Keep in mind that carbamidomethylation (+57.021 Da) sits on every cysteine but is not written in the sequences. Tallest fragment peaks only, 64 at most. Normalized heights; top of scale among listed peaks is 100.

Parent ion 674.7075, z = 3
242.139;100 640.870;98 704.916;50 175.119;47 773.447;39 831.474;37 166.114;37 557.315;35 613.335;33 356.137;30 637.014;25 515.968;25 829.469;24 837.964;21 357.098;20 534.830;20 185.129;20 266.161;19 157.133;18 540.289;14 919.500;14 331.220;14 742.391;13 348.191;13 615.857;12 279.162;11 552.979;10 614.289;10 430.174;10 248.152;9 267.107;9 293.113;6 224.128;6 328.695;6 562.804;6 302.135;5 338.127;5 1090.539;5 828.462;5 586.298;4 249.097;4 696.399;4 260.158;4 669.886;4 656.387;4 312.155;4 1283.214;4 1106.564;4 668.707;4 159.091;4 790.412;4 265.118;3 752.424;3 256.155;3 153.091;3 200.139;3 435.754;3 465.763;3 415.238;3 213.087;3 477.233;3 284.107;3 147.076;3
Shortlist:
1. LAYEHKPDVVTLVPERR	uncertain
2. IAYEHKPDVVTLVPERR	uncertain
The I/L forms fit the peaks equally well.
Neutral mass: 2021.101 Da
Interpreted peaks, taking the likeliest candidate:
a2+ 157.133
y2++ 166.114
y1+ 175.119
b2+ 185.129
internal-PD 213.087
internal-EH-H2O 249.097
internal-YE-CO 265.118
internal-HK 266.161
internal-EH 267.107
y4++ 279.162
internal-YE 293.113
internal-PDV 312.155
y5++ 328.695
y2+ 331.220
b3+ 348.191
internal-YEH 430.174
b4+ 477.233
y9++ 534.830
y4-NH3+ 540.289
y4+ 557.315
a5+ 586.298
y15+++ 613.335
b5+ 614.289
y16+++ 637.014
y11++ 640.870
y5+ 656.387
precursor-H2O+++ 668.707
y12-NH3++ 696.399
y12++ 704.916
b6+ 742.391
y13++ 773.447
y14++ 837.964
y15++ 919.500

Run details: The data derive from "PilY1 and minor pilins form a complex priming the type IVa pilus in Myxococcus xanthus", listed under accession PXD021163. The sample derives from Myxococcus xanthus DK 1622. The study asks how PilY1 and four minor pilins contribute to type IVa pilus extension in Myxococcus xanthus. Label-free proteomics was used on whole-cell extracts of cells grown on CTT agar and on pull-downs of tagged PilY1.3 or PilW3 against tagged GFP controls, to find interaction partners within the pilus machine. The sample: strain: DK1622 derivative. The protein sample was treated with trypsin for digestion. Acquired on Q Exactive.